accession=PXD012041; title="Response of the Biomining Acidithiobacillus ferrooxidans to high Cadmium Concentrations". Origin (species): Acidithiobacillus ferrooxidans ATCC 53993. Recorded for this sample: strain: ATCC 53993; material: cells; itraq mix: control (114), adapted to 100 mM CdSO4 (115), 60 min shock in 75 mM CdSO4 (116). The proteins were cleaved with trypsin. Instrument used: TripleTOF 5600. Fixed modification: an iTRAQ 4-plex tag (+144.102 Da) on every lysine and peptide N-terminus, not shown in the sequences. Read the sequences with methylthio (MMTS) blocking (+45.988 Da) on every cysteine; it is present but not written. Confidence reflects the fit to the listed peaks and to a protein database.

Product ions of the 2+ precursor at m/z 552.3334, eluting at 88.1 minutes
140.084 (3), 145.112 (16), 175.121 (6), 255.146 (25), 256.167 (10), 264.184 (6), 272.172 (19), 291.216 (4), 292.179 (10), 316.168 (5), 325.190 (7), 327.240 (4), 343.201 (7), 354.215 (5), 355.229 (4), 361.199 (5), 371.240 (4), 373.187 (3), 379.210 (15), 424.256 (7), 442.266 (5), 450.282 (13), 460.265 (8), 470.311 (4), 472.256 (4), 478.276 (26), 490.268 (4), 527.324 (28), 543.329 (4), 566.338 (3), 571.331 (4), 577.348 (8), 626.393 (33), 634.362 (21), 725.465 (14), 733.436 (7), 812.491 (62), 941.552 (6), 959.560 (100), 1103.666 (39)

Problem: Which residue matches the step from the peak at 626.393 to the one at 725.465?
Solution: Gap: 99.072 | Match: valine (V) | Residue mass: 99.068

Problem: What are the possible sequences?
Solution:
- FSVVGVVPR: confident, 99%

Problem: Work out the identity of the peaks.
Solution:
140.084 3 ?
145.112 16 ?
175.121 6 y1
255.146 25 y2-NH3
256.167 10 int. VVG
264.184 6 a1
272.172 19 y2
291.216 4 ?
292.179 10 b1
316.168 5 ?
325.190 7 ?
327.240 4 ?
343.201 7 ?
354.215 5 y3-NH3
355.229 4 ?
361.199 5 b2-H2O
371.240 4 y3
373.187 3 ?
379.210 15 b2
424.256 7 ?
442.266 5 ?
450.282 13 a3
460.265 8 b3-H2O
470.311 4 y4
472.256 4 ?
478.276 26 b3
490.268 4 ?
527.324 28 y5
543.329 4 prec-H2O++
566.338 3 ?
571.331 4 ?
577.348 8 b4
626.393 33 y6
634.362 21 b5
725.465 14 y7
733.436 7 b6
812.491 62 y8
941.552 6 ?
959.560 100 ?
1103.666 39 prec

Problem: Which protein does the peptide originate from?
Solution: Glutathione-dependent formaldehyde-activating enzyme (gfa, A0A2W1KK74), residues 63 to 71.

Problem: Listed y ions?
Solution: y1, y2, y3, y4, y5, y6, y7 and y8.